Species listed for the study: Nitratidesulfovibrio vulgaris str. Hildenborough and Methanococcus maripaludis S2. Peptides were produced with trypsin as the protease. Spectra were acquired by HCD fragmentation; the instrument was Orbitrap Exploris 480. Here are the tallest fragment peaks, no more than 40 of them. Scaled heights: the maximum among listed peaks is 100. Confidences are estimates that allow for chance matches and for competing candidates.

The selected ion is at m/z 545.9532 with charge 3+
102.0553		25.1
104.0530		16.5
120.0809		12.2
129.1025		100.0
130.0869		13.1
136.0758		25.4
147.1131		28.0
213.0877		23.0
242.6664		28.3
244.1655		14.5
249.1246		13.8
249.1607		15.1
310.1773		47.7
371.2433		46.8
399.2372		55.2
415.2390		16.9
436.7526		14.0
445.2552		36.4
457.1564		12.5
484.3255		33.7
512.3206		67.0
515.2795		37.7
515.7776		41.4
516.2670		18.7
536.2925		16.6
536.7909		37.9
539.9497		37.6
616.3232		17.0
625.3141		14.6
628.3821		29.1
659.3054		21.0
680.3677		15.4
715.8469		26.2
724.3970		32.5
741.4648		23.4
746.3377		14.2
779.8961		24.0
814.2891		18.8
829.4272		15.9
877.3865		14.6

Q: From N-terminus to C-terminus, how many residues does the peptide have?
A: The peptide is 13 residues long.

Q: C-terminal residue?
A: Residue: lysine (K).

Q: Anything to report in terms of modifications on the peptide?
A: No modifications to list.

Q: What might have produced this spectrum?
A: EFKETEMIDRLPK, probability 0.99

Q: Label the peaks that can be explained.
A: 102.0553: a1, 104.0530: immonium M, 120.0809: immonium F, 129.1025: y1-H2O, 130.0869: y1-NH3, 147.1131: y1, 244.1655: y2, 249.1246: a2, 436.7526: y7(2+), 539.9497: parent-H2O(3+), 616.3232: y10(2+), 628.3821: y5, 680.3677: y11(2+), 741.4648: y6, 746.3377: b6-H2O, 877.3865: b7-H2O

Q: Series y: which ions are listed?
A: y1, y2, y5, y6, y7, y10 and y11.

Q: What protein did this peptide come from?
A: Threonine synthase (thrC, Q6M0Y3, Methanococcus maripaludis), residues 247 to 259.

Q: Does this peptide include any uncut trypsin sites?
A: The peptide has 2, after K3 and R10.